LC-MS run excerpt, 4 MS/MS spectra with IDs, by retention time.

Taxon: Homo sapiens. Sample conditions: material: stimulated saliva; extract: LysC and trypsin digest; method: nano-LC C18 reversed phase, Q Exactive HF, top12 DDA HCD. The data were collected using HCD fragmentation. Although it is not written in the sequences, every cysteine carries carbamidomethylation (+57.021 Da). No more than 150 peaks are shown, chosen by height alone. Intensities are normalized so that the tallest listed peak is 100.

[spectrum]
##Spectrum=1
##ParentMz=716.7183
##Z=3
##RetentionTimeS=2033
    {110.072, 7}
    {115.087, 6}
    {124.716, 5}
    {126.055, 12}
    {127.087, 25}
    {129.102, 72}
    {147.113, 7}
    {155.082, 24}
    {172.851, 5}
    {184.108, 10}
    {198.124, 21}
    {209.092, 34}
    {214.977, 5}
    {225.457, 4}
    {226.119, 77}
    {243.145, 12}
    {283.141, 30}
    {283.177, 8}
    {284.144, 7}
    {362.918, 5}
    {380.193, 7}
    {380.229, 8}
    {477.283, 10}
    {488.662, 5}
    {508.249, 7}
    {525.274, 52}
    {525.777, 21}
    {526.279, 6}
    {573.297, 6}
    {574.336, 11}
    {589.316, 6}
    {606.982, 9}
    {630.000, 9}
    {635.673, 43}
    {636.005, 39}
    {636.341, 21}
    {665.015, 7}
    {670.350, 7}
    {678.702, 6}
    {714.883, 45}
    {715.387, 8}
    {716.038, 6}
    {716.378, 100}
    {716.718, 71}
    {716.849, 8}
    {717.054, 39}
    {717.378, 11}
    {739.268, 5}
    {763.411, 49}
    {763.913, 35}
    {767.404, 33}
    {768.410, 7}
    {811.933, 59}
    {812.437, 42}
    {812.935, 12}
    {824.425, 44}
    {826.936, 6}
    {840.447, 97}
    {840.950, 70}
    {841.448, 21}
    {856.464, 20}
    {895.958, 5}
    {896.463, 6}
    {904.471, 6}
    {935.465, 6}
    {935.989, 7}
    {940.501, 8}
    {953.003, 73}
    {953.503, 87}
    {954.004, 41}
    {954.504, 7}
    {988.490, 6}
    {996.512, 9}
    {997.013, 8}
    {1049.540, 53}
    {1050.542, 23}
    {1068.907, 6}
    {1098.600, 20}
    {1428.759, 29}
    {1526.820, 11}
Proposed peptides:
- NKPQGPPPPGKPQGPPPQGGSK at M+1 0.90
Fragment assignments:
147.113	y1 +K
573.297	y6
670.350	y7 +P
767.404	y8 +P
824.425	y9 +G
1049.540	y11 +PQ
589.316	y12++ +K
1428.759	y15 +PPG
714.883	y15++
763.411	y16++ +P
811.933	y17++ +P
840.447	y18++ +G
904.471	y19++ +Q
953.003	y20++ +P
635.673	y20+++
243.145	b2 +NK
525.274	b5 +PQG
1098.600	b11
129.102	y1-H2O
935.465	y10-NH3
895.958	y19-NH3++
226.119	b2-NH3
508.249	b5-NH3
716.378	precursor+++
127.087	int GP-CO
155.082	int GP
283.141	int PQG
283.177	int PGK
380.193	int PQGP
380.229	int PPGK
477.283	int PPPGK
574.336	int PPPPGK
284.144	int PQG isotope
526.279	b5 isotope
636.005	y20+++ isotope
636.341	y20+++ 2nd isotope
715.387	y15++ isotope
716.718	precursor+++ isotope
717.054	precursor+++ 2nd isotope
763.913	y16++ isotope
768.410	y8 isotope
812.437	y17++ isotope
812.935	y17++ 2nd isotope
840.950	y18++ isotope
841.448	y18++ 2nd isotope
896.463	y19-NH3++ isotope
953.503	y20++ isotope
954.004	y20++ 2nd isotope
954.504	y20++ 3rd isotope
1050.542	y11 isotope

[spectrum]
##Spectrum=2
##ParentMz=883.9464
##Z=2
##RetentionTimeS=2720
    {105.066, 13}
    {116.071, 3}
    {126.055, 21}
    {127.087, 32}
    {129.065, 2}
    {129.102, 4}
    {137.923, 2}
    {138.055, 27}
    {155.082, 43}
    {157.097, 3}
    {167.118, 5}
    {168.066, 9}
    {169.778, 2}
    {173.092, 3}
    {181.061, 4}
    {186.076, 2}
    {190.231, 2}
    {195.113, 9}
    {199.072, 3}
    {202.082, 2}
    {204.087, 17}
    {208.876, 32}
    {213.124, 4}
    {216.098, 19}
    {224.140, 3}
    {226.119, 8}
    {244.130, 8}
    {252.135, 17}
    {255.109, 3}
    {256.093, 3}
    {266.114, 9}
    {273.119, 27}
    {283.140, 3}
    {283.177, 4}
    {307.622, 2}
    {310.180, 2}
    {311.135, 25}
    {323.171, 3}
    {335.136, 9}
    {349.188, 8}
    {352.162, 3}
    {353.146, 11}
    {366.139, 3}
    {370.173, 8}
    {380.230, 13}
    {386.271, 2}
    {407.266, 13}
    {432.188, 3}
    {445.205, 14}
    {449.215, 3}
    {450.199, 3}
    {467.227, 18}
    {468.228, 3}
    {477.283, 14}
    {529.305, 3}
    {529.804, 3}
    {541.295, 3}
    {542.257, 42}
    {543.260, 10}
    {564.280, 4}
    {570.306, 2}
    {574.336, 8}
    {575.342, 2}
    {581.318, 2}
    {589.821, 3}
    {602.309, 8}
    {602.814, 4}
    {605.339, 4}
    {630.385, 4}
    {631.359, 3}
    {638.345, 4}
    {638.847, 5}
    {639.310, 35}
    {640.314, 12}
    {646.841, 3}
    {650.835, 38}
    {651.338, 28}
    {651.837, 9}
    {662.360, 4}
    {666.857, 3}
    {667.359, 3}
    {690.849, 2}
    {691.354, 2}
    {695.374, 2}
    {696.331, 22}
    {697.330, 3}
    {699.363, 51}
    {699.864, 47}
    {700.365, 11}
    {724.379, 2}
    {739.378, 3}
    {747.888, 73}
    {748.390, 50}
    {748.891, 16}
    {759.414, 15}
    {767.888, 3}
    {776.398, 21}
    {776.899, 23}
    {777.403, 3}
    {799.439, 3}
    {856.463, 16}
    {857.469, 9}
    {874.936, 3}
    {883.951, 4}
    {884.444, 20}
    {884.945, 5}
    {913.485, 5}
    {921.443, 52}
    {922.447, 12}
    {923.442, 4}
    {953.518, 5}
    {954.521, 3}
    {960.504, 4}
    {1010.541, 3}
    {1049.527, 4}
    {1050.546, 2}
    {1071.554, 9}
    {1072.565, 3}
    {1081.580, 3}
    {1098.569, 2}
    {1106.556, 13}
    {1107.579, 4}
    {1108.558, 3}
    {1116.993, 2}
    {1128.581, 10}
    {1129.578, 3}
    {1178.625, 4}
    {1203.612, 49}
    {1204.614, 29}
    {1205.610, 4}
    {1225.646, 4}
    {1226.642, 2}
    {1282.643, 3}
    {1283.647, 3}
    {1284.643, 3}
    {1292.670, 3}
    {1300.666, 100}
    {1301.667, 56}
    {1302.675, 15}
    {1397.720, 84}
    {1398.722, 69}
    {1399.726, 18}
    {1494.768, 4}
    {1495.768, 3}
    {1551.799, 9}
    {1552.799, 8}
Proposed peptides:
- SQGPPPPGKPQGPPPQGGS 0.99
Fragment assignments:
445.205	y5
542.257	y6 +P
639.310	y7 +P
696.331	y8 +G
921.443	y10 +PQ
1049.527	y11 +K
1106.556	y12 +G
1203.612	y13 +P
602.309	y13++
1300.666	y14 +P
650.835	y14++
1397.720	y15 +P
699.363	y15++
1494.768	y16 +P
747.888	y16++
1551.799	y17 +G
776.398	y17++
216.098	b2 +SQ
273.119	b3 +G
370.173	b4 +P
467.227	b5 +P
564.280	b6 +P
1071.554	b11
1128.581	b12 +G
202.082	y3-H2O
1282.643	y14-H2O
1283.647	y14-NH3
690.849	y15-NH3++
739.378	y16-NH3++
767.888	y17-NH3++
199.072	b2-NH3
255.109	b3-H2O
256.093	b3-NH3
352.162	b4-H2O
353.146	b4-NH3
449.215	b5-H2O
450.199	b5-NH3
874.936	precursor-H2O++
127.087	int GP-CO
155.082	int GP
167.118	int PP-CO
195.113	int PP
226.119	int PQ
252.135	int GPP
283.140	int QGP
283.177	int PGK
323.171	int PPQ
349.188	int GPPP
380.230	int PPGK
477.283	int PPPGK
574.336	int PPPPGK
605.339	int PPGKPQ
468.228	b5 isotope
543.260	y6 isotope
575.342	int PPPPGK isotope
602.814	y13++ isotope
640.314	y7 isotope
651.338	y14++ isotope
651.837	y14++ 2nd isotope
691.354	y15-NH3++ isotope
697.330	y8 isotope
699.864	y15++ isotope
700.365	y15++ 2nd isotope
748.390	y16++ isotope
748.891	y16++ 2nd isotope
776.899	y17++ isotope
777.403	y17++ 2nd isotope
922.447	y10 isotope
1072.565	b11 isotope
1129.578	b12 isotope
1204.614	y13 isotope
1205.610	y13 2nd isotope
1284.643	y14-NH3 isotope
1301.667	y14 isotope
1302.675	y14 2nd isotope
1398.722	y15 isotope
1399.726	y15 2nd isotope
1495.768	y16 isotope
1552.799	y17 isotope

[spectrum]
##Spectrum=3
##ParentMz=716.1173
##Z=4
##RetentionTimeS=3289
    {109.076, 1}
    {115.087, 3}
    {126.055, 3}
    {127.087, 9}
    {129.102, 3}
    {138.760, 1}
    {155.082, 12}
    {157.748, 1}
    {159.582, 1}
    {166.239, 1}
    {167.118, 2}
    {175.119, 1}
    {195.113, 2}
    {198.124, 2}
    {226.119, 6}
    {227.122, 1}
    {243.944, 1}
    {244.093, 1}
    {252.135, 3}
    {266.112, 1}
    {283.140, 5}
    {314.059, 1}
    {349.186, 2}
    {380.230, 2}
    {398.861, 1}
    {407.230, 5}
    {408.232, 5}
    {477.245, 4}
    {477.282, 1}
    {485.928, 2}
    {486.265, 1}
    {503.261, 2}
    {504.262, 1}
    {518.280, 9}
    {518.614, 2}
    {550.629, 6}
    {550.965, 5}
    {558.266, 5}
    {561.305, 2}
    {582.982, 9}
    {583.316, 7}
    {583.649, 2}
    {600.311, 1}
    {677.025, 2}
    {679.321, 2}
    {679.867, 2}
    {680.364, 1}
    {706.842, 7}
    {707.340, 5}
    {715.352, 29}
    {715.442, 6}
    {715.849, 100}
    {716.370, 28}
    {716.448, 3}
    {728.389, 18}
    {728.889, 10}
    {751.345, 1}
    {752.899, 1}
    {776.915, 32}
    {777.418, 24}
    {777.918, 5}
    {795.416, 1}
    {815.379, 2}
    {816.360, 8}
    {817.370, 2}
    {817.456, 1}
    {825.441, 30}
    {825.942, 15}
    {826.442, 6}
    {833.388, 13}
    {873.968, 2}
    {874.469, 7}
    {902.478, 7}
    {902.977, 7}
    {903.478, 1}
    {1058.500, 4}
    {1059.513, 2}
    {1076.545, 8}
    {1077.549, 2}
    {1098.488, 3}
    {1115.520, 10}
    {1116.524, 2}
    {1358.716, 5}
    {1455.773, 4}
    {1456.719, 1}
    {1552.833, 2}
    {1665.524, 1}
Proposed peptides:
- GPPPQGGNQPQGPPPPPGKPQGPPPQGGNK 0.85
- another sequence or form 0.15
Fragment assignments:
503.261	y5
600.311	y6 +P
1076.545	y11
1358.716	y14 +PGK
679.867	y14++
1455.773	y15 +P
728.389	y15++
485.928	y15+++
1552.833	y16 +P
776.915	y16++
518.280	y16+++
825.441	y17++ +P
550.629	y17+++
873.968	y18++ +P
582.982	y18+++
902.478	y19++ +G
677.025	y21+++ +PQ
155.082	b2 +GP
252.135	b3 +P
349.186	b4 +P
477.245	b5 +Q
833.388	b9
1058.500	b11 +PQ
1115.520	b12 +G
129.102	y1-H2O
815.379	b9-H2O
816.360	b9-NH3
1098.488	b12-NH3
127.087	a2
167.118	int PP-CO
195.113	int PP
198.124	int PQ-CO
226.119	int PQ
283.140	int PQG
380.230	int PPGK
477.282	int PPPGK
227.122	int PQ isotope
486.265	y15+++ isotope
518.614	y16+++ isotope
550.965	y17+++ isotope
583.316	y18+++ isotope
583.649	y18+++ 2nd isotope
680.364	y14++ isotope
728.889	y15++ isotope
777.418	y16++ isotope
777.918	y16++ 2nd isotope
817.370	b9-NH3 isotope
825.942	y17++ isotope
826.442	y17++ 2nd isotope
902.977	y19++ isotope
903.478	y19++ 2nd isotope
1077.549	y11 isotope
1116.524	b12 isotope

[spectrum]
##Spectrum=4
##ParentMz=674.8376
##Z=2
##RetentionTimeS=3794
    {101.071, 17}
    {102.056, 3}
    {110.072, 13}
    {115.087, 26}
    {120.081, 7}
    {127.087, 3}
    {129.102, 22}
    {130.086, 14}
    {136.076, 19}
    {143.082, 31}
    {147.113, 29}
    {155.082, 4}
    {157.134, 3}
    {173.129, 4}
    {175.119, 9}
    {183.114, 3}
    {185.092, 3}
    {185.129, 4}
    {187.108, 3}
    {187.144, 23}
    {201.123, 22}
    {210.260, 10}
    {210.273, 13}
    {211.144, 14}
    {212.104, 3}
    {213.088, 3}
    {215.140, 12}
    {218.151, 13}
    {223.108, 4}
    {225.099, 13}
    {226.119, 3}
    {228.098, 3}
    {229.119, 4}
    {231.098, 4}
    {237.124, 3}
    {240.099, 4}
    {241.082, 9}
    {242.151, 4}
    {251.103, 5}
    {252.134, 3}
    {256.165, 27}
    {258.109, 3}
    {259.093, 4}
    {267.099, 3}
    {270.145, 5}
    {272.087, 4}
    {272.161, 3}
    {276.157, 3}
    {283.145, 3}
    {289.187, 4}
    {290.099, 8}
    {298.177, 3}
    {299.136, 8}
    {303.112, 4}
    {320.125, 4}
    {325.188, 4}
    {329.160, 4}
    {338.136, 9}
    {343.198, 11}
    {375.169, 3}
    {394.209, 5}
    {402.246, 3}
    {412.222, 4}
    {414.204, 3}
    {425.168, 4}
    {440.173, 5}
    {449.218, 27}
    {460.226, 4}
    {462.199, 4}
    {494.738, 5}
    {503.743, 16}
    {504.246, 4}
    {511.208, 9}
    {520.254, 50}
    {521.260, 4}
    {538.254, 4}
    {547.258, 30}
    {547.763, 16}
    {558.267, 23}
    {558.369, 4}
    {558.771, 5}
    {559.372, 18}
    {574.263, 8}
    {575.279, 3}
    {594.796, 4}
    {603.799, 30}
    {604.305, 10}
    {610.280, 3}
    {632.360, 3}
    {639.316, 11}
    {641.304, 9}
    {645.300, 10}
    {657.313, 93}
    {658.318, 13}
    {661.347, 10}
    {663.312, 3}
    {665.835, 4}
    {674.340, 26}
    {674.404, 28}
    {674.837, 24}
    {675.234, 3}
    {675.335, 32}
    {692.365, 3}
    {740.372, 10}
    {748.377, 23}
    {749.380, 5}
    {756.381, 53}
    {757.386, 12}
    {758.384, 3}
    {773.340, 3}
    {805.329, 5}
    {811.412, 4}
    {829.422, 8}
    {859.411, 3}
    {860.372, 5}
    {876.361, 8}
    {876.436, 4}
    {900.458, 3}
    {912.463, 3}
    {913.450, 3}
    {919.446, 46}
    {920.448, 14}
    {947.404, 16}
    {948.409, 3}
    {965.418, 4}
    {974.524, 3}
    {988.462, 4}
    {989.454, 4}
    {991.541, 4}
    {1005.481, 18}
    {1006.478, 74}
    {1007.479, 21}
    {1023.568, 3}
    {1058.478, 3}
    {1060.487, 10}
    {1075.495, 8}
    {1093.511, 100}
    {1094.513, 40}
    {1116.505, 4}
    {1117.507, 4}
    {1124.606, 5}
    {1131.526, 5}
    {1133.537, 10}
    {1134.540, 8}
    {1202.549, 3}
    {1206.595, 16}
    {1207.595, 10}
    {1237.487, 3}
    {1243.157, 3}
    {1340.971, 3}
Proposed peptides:
- AALSSYVHACAAK 0.99
Fragment assignments:
147.113	y1 +K
218.151	y2 +A
289.187	y3 +A
449.218	y4 +C
520.254	y5 +A
657.313	y6 +H
329.160	y6++
756.381	y7 +V
919.446	y8 +Y
460.226	y8++
1006.478	y9 +S
503.743	y9++
1093.511	y10 +S
547.258	y10++
1206.595	y11 +L
603.799	y11++
639.316	y12++ +A
143.082	b2 +AA
256.165	b3 +L
343.198	b4 +S
692.365	b7 +SYV
829.422	b8 +H
900.458	b9 +A
1060.487	b10 +C
1131.526	b11 +A
129.102	y1-H2O
130.086	y1-NH3
201.123	y2-NH3
272.161	y3-NH3
988.462	y9-H2O
494.738	y9-H2O++
1075.495	y10-H2O
538.254	y10-H2O++
594.796	y11-H2O++
325.188	b4-H2O
412.222	b5-H2O
575.279	b6-H2O
811.412	b8-H2O
115.087	a2
665.835	precursor-H2O++
674.837	precursor++
157.134	int AL-CO
185.129	int AL
223.108	int SY-CO
251.103	int SY
303.112	int ACA
320.125	int SSY-H2O
338.136	int SSY
440.173	int HACA
110.072	H immonium
136.076	Y immonium
504.246	y9++ isotope
521.260	y5 isotope
547.763	y10++ isotope
604.305	y11++ isotope
658.318	y6 isotope
675.335	precursor++ isotope
757.386	y7 isotope
758.384	y7 2nd isotope
920.448	y8 isotope
1007.479	y9 isotope
1094.513	y10 isotope
1207.595	y11 isotope